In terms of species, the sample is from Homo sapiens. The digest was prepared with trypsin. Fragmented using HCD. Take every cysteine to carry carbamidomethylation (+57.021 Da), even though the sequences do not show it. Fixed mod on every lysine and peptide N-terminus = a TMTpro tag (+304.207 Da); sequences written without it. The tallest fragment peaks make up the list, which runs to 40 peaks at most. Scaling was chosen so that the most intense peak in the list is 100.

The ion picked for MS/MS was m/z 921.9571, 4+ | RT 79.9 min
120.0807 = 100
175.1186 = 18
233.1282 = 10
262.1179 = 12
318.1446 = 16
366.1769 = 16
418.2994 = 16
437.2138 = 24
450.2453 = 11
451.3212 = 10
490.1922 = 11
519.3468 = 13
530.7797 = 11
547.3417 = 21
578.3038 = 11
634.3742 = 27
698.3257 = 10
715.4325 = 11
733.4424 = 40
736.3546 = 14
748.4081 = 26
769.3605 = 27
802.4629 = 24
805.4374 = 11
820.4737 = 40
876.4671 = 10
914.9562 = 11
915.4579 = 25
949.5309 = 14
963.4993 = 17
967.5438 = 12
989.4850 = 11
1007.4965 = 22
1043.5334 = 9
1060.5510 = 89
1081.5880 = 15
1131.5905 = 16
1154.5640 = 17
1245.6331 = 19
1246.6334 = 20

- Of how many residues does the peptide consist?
  Number of residues: 31.

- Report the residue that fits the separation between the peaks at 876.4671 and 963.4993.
  gap=87.0322; residue=serine (S); residue mass=87.0320

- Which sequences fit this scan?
  1) LESVSFNQTGPYNDPPGNAFNAPSQGLQFQR (confidence 99%)

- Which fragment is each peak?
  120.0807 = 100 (Imm-F)
175.1186 = 18 (y1)
233.1282 = 10 (?)
262.1179 = 12 (int(FN))
318.1446 = 16 (int(GPY))
366.1769 = 16 (int(PPGN))
418.2994 = 16 (b1)
437.2138 = 24 (int(PPGNA))
450.2453 = 11 (y3)
451.3212 = 10 (?)
490.1922 = 11 (int(PYND))
519.3468 = 13 (a2)
530.7797 = 11 (y9(2+))
547.3417 = 21 (b2)
578.3038 = 11 (y4)
634.3742 = 27 (b3)
698.3257 = 10 (?)
715.4325 = 11 (b4-H2O)
733.4424 = 40 (b4)
736.3546 = 14 (?)
748.4081 = 26 (y6)
769.3605 = 27 (?)
802.4629 = 24 (b5-H2O)
805.4374 = 11 (?)
820.4737 = 40 (b5)
876.4671 = 10 (y7)
914.9562 = 11 (y17(2+))
915.4579 = 25 (?)
949.5309 = 14 (b6-H2O)
963.4993 = 17 (y8)
967.5438 = 12 (b6)
989.4850 = 11 (?)
1007.4965 = 22 (?)
1043.5334 = 9 (y9-NH3)
1060.5510 = 89 (y9)
1081.5880 = 15 (b7)
1131.5905 = 16 (y10)
1154.5640 = 17 (?)
1245.6331 = 19 (y11)
1246.6334 = 20 (y11 iso1)